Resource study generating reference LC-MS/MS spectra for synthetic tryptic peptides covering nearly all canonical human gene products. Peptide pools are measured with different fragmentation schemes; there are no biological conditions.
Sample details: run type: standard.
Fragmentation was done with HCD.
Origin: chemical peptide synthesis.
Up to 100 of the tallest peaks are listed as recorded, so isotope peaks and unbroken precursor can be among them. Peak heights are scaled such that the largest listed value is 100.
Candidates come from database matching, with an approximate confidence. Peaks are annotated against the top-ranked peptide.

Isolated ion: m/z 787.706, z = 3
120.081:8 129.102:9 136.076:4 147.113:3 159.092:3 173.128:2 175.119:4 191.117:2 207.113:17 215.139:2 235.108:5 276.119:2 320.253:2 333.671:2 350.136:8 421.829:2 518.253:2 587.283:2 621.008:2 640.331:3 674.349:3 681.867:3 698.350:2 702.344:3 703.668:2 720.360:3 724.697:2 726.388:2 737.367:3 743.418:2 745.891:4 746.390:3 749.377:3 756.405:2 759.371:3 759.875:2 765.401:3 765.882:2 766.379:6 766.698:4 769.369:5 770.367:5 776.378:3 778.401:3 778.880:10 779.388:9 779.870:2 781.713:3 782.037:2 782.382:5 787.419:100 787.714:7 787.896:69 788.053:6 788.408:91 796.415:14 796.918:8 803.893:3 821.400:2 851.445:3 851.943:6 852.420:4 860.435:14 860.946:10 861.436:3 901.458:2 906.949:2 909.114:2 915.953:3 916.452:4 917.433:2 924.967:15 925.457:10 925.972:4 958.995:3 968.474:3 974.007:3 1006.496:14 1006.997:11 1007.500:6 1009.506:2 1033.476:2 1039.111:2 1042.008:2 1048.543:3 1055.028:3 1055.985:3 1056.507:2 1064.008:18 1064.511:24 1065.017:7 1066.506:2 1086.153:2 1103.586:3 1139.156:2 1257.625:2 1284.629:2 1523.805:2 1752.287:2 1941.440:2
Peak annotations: {"175.119": "y1", "681.867": "y11(2+)", "745.891": "y12(2+)", "796.415": "y13(2+)", "860.435": "y14(2+)", "924.967": "y15(2+)", "1006.496": "y16(2+)", "1064.008": "y17(2+)", "235.108": "b2", "350.136": "b3", "851.445": "y14-H2O(2+)", "915.953": "y15-H2O(2+)", "916.452": "y15-NH3(2+)", "207.113": "a2", "781.713": "precursor-H2O(3+)", "782.037": "precursor-NH3(3+)", "787.714": "precursor(3+)", "215.139": "int. TL", "120.081": "imm(F)", "136.076": "imm(Y)", "746.390": "y12(2+) isotope", "788.053": "precursor(3+) isotope", "796.918": "y13(2+) isotope", "1006.997": "y16(2+) isotope", "1007.500": "y16(2+) 2nd isotope", "1064.511": "y17(2+) isotope", "1065.017": "y17(2+) 2nd isotope"}
Possible identities:
* SFDYEQTQTLQFEVQARDR: 90%
Mods: none
Formula: C102H153N29O36
Monoisotopic mass: 2360.1033 Da
Order taken from the database: S1-F2, T9-D18